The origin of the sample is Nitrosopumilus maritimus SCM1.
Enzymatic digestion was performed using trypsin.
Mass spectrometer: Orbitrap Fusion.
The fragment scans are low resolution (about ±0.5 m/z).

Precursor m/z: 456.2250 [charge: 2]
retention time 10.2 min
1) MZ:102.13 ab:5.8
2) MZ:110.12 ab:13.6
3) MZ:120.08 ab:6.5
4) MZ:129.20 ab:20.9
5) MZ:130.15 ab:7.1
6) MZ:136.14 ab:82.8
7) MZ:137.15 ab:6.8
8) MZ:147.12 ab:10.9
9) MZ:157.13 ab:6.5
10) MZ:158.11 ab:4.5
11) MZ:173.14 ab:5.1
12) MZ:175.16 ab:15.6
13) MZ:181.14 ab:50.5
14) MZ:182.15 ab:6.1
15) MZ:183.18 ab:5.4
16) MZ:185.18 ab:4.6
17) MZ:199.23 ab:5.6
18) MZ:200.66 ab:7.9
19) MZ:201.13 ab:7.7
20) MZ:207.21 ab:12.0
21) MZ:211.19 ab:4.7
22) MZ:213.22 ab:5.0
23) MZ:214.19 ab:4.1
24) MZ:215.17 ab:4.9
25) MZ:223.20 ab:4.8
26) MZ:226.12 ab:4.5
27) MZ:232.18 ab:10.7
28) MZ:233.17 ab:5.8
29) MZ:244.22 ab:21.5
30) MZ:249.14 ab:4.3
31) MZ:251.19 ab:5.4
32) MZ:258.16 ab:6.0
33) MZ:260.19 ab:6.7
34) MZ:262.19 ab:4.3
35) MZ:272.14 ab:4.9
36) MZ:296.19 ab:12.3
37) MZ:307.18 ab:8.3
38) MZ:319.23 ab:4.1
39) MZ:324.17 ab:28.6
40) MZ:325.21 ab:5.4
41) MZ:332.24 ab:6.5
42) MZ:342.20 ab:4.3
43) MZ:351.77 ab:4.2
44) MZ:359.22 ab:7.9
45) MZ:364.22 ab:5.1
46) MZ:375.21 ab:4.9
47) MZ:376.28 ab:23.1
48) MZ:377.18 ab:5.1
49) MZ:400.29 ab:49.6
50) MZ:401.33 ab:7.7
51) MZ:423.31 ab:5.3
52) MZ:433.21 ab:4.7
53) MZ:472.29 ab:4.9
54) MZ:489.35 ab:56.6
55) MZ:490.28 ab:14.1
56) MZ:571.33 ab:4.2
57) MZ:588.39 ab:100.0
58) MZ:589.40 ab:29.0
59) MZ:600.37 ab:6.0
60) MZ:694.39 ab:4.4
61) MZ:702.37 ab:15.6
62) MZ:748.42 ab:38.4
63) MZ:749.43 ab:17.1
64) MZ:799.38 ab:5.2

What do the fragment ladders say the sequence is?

Precursor: m/z 456.2250; charge: 2+; neutral mass: 910.435 Da.

The y series is read from the C-terminus and starts from water plus a proton (19.018):
y1 175.16: +156.14 = R
y3 376.28: +201.12 = a gap that could be N + S
y4 489.35: +113.07 = L/I
y5 588.39: +99.04 = V
y6 748.42: +160.03 = C(+57.02)
Delta (MH+ - last y): 163.02 = Y

For the b series, read from the N-terminus and start from a proton (1.007):
b2 324.17: +323.16 = a gap that could be C(+57.02) + Y, or H + W
b3 423.31: +99.14 = V

What the steps support is YC(cam)VL[201.12 Da]R; they leave the rest open. Any L could be I.

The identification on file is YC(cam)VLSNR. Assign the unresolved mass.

The gap of 201.12 is SN, calculated 201.075.
Total: 910.433 Da calculated, 910.435 Da from the precursor.

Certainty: firm, 99%
Peak labels: 175.16 y1, 376.28 y3, 489.35 y4, 588.39 y5, 748.42 y6, 324.17 b2, 423.31 b3, 157.13 y1-H2O, 272.14 y2-NH3, 359.22 y3-NH3, 472.29 y4-NH3, 571.33 y5-NH3, 296.19 a2, 377.18 y3 M+1, 490.28 y4 M+1, 589.40 y5 M+1, 749.43 y6 M+1